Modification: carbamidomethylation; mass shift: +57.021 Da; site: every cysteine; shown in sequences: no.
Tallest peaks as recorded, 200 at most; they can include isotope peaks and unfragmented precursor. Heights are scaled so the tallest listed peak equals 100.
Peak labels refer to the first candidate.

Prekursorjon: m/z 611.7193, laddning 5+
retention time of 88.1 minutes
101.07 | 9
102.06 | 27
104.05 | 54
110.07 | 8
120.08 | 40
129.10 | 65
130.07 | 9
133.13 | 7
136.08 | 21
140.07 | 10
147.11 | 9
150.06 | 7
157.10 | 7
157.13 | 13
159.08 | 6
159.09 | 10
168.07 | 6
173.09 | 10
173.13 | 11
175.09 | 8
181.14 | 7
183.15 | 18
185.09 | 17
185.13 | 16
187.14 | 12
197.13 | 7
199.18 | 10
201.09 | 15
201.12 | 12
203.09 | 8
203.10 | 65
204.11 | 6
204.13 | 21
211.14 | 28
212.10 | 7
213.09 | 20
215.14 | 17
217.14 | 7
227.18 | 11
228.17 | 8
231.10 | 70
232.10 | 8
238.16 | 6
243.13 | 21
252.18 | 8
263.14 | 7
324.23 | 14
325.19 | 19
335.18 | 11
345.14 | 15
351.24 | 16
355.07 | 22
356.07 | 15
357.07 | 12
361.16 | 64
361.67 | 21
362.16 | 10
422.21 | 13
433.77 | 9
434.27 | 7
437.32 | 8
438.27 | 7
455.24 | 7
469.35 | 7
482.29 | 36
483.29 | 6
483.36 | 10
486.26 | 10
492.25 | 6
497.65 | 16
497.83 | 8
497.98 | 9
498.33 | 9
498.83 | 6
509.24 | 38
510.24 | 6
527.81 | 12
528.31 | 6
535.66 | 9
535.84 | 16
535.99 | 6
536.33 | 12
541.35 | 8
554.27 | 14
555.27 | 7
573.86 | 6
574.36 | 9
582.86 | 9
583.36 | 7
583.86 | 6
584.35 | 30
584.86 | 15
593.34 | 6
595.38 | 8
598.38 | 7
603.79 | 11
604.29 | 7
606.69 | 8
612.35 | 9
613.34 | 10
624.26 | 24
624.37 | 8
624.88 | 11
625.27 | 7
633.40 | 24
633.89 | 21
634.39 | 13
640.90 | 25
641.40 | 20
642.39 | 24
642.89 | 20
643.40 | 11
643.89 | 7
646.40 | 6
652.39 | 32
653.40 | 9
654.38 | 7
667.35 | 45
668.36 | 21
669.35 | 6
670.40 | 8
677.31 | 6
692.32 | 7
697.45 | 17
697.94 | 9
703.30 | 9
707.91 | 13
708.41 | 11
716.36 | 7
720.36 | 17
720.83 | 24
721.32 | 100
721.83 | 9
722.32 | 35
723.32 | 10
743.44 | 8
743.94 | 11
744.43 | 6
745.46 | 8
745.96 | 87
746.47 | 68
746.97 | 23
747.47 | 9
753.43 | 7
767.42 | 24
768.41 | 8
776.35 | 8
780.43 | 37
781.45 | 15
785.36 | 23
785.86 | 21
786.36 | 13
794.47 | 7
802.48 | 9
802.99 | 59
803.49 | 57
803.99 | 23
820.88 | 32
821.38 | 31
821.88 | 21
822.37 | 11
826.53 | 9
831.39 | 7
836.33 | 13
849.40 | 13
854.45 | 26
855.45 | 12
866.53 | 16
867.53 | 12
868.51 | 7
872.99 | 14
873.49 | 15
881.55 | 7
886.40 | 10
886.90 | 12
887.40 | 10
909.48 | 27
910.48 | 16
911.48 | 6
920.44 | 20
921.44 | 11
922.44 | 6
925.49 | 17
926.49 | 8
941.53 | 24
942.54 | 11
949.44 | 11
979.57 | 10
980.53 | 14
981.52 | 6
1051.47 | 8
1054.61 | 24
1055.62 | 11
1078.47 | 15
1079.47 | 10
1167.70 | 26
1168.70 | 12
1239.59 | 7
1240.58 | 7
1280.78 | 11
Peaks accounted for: 102.06 immonium E, 104.05 immonium M, 120.08 immonium F, 129.10 y1-H2O, 147.11 y1, 204.13 y2, 211.14 b2-NH3, 228.17 b2, 324.23 int. LPL, 335.18 y3, 361.16 y7^2, 361.67 y7^2 iso1, 362.16 y7^2 iso2, 422.21 y4, 469.35 b4, 486.26 int. KELD, 492.25 int. ESFK, 497.83 b9^2, 498.33 b9^2 iso1, 498.83 b9^2 iso2, 509.24 y5, 510.24 y5 iso1, 541.35 b10^2, 582.86 b11-H2O^2, 583.36 b11-H2O^2 iso1, 603.79 y11^2, 604.29 y11^2 iso1, 624.26 y6, 625.27 y6 iso1, 642.39 b12^2, 642.89 b12^2 iso1, 643.40 b12^2 iso2, 677.31 y12^2, 703.30 y7-H2O, 707.91 b13^2, 708.41 b13^2 iso1, 720.83 y13^2, 721.32 y7, 722.32 y7 iso1, 743.44 b14^2, 743.94 b14^2 iso1, 776.35 y14-H2O^2, 785.36 y14^2, 785.86 y14^2 iso1, 786.36 y14^2 iso2, 820.88 y15^2, 821.38 y15^2 iso1, 821.88 y15^2 iso2, 822.37 y15^2 iso3, 886.40 y16^2, 886.90 y16^2 iso1, 887.40 y16^2 iso2, 949.44 y9, 980.53 b18-NH3^2, 1078.47 y10, 1079.47 y10 iso1
Assignment: VKKLPLMALSTTMAESFKELDPDSSMGK - 0.99
Chemical formula: C133H224N32O43S3
Precursor error: +3.7 ppm
Explained intensity: 33%
Cleavages seen: 19 of 27
Measured neutral mass: 3053.560 Da
Order taken from the database: V1-K2, K3-L4, P5-L9, L20-D21

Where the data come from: Biological source: Homo sapiens. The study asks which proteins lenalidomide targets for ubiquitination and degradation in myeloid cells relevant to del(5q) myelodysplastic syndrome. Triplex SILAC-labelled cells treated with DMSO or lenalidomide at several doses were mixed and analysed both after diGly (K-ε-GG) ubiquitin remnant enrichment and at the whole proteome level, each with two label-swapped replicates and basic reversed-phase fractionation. Conditions of this sample: extract: whole proteome; method: triplex SILAC (light/medium/heavy), basic reversed-phase fractionation, Q Exactive; silac mix: light DMSO, medium lenalidomide 1 uM, heavy lenalidomide 10 uM; fraction: 08. Digestion was done with trypsin. How were the ions fragmented? By HCD.